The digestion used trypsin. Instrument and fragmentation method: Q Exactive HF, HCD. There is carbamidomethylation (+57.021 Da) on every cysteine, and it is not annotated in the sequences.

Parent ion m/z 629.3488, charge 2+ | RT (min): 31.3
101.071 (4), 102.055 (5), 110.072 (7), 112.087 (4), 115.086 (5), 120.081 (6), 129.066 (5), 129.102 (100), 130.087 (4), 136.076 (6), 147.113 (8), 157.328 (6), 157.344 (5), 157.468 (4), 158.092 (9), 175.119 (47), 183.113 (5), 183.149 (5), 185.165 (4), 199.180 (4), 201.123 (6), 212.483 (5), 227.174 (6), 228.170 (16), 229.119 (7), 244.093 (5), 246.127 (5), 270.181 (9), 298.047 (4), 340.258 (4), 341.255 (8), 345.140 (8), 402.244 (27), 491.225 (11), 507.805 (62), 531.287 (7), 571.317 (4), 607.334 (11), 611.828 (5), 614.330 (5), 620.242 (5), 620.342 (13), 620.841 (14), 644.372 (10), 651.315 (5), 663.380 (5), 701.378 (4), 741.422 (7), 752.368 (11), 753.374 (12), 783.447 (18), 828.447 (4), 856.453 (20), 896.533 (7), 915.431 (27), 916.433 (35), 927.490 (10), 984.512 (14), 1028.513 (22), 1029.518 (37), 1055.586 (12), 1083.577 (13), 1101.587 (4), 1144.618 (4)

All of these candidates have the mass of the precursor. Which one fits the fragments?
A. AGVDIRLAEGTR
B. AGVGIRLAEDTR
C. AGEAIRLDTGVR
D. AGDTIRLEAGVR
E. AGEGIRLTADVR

Answer: D (AGDTIRLEAGVR). Counting the matched b and y ions gives 3 for A, 3 for B, 5 for C, 13 for D and 4 for E.

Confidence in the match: confident
Fragment matches:
y1 175.119
y4 402.244
y5 531.287
y6 644.372
y9²⁺ 507.805
b2 129.066
b3 244.093
b4 345.140
b6 614.330
b8 856.453
b9 927.490
b10 984.512
b11 1083.577
y1-NH3 158.092
y7-NH3 783.447
y8-NH3 896.533
a2 101.071
a11 1055.586
precursor-H2O²⁺ 620.342
precursor-NH3²⁺ 620.841
Imm-E 102.055
Imm-R-NH3 112.087
Likely co-fragmented peptide: VKIYTFNQSR, 2+, precursor 628.34. Ions: b2 228.170, b3 341.255, y6 752.368, y7 915.431, y8 1028.513